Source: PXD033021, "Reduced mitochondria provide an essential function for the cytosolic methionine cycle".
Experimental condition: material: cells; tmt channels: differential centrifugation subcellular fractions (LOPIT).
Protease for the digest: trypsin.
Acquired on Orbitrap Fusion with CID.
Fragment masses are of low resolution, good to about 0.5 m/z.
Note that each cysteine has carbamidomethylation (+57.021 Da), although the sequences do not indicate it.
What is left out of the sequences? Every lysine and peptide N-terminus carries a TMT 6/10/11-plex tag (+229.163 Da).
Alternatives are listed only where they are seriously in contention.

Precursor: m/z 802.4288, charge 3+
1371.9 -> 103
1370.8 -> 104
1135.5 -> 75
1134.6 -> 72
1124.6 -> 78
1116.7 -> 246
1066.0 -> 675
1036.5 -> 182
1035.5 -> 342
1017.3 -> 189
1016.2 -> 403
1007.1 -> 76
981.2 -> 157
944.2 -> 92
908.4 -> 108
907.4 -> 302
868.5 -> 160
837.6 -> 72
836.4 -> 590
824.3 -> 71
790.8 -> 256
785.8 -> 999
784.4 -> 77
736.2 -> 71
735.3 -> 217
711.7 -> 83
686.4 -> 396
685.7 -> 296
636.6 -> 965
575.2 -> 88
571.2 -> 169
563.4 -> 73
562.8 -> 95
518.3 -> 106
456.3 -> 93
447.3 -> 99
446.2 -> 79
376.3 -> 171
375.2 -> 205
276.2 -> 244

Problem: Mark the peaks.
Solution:
276.2 y2 +TR
375.2 y3 +V
446.2 y4 +A
575.2 y5 +E
735.3 y6 +C
836.4 y7 +T
907.4 y8 +A
1035.5 y9 +Q
518.3 y9^2
1134.6 y10 +V
456.3 b2 +LL
571.2 b3 +D
868.5 b6 +PSL
1124.6 b8 +QQ
636.6 b9^2 +F
1370.8 b10 +V
685.7 b10^2
785.8 b12^2 +QA
1016.2 b16^2
1066.0 b17^2 +V
1007.1 b16-18^2
736.2 y6+i
908.4 y8+i
1036.5 y9+i
1371.9 b10+i

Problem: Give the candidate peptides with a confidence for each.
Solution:
1. LLDPSLQQFVQATCEAVTR	confident

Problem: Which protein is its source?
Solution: General vesicular transport factor (PAPYR_4692, A0ABQ8UJJ9), residues 629 to 647.